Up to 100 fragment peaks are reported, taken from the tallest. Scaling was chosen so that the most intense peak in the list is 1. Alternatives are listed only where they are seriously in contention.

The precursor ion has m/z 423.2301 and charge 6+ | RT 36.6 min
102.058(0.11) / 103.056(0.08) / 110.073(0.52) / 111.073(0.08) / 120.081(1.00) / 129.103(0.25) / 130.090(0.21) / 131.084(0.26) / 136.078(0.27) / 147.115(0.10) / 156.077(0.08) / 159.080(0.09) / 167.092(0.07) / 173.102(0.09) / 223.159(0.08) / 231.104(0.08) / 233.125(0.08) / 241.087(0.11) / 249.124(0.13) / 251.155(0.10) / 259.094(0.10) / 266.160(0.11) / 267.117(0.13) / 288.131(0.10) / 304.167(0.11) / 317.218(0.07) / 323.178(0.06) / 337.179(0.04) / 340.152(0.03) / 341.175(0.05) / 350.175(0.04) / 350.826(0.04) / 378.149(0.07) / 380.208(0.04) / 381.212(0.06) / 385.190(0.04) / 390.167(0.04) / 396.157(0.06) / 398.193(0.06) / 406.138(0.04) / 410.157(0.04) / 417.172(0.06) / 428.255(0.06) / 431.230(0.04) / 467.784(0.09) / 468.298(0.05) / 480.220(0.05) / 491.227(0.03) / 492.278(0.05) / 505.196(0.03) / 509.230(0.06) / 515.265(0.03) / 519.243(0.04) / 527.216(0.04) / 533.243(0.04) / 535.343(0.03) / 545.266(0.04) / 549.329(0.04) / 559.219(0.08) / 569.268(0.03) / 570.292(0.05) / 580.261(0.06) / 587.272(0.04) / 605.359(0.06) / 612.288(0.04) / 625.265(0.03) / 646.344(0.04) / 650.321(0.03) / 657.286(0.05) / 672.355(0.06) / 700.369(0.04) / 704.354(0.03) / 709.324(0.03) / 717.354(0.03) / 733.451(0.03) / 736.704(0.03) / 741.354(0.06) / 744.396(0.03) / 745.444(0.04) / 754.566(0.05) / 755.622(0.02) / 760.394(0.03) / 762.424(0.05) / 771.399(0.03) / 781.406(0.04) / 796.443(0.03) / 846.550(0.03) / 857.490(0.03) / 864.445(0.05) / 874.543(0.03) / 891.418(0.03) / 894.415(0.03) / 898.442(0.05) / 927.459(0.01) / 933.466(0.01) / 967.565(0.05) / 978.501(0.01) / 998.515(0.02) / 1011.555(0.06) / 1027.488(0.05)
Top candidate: KLRHPELHLATEDHNVPTEGIK 0.60
Precursor neutral mass: 2533.337 Da
Fragment assignments: 110.073 (imm(H)), 129.103 (y1-H2O), 147.115 (y1), 317.218 (y3), 428.255 (y4-H2O), 535.343 (b4), 857.490 (b7-NH3), 874.543 (b7)

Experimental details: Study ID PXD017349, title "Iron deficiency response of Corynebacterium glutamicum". The biological material was derived from Corynebacterium glutamicum ATCC 13032. Protein digestion was performed with trypsin. Tandem mass spectra were obtained on TripleTOF 6600.